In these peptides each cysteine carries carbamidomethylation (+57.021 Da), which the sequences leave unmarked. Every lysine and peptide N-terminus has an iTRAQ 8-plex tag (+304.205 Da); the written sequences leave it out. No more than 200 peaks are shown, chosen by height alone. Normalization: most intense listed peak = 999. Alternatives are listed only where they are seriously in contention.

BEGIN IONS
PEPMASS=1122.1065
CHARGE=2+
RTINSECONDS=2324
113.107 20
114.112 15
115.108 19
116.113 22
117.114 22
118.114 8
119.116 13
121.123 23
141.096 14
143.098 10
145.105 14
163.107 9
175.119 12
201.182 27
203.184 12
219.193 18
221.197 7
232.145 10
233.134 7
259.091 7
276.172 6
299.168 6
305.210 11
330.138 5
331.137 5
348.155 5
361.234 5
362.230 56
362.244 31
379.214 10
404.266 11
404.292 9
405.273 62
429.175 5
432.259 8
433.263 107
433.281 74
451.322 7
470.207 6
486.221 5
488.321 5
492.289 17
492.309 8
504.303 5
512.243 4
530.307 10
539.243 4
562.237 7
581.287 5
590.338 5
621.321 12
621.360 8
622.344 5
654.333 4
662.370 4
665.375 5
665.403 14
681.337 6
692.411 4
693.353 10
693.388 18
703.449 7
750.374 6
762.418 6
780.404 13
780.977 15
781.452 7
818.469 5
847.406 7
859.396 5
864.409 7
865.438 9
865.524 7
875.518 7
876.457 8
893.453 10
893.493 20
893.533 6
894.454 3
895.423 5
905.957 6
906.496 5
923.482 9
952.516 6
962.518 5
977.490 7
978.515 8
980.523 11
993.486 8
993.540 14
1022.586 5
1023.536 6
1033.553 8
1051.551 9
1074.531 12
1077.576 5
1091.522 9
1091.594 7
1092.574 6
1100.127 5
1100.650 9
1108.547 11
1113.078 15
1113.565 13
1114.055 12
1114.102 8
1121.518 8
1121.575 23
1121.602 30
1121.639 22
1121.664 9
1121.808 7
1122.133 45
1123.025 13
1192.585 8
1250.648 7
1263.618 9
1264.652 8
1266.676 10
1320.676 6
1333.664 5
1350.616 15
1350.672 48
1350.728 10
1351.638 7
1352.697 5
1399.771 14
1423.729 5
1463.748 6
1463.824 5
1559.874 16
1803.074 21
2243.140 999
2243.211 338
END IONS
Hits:
#1 GAPYSISATNLNEELFGR (highly likely, 90%)
Mods: only the fixed ones | Mass error: +20.0 ppm | Matched intensity: 56% | Bonds covered: 14 of 17 | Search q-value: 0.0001 | Source protein: RNase H type-1 domain-containing protein (Ahy_A05g022470, A0A445D0R4) | Location: 63-80 | Neutral mass: 2242.198 Da | Order taken from the database: P3-Y4, L15-G17
Peak labels: 113.11 (tag reporter), 114.11 (tag reporter), 115.11 (tag reporter), 116.11 (tag reporter), 117.11 (tag reporter), 118.11 (tag reporter), 119.12 (tag reporter), 175.12 (y1), 305.21 (intact tag), 362.23 (b1), 405.27 (a2), 433.26 (b2), 492.29 (y4), 621.32 (y5), 693.39 (b4), 750.37 (y6), 780.40 (b5), 864.41 (y7), 893.49 (b6), 905.96 (y16^2+), 962.52 (b7-H2O), 977.49 (y8), 980.52 (b7), 1033.55 (b8-H2O), 1051.55 (b8), 1074.53 (y9-NH3), 1091.52 (y9), 1113.08 (precursor-H2O^2+), 1113.57 (precursor-NH3^2+), 1192.59 (y10), 1263.62 (y11), 1266.68 (b10), 1350.67 (y12), 1463.75 (y13), 2243.14 (precursor)

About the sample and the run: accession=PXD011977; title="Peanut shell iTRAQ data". Organism: Arachis hypogaea. Conditions of this sample: run type: fraction series; material: shell; extract: high-pH reversed-phase peptide fraction; itraq channels: mixed treatment conditions. Proteolytic enzyme: trypsin. Spectra were acquired on TripleTOF 5600.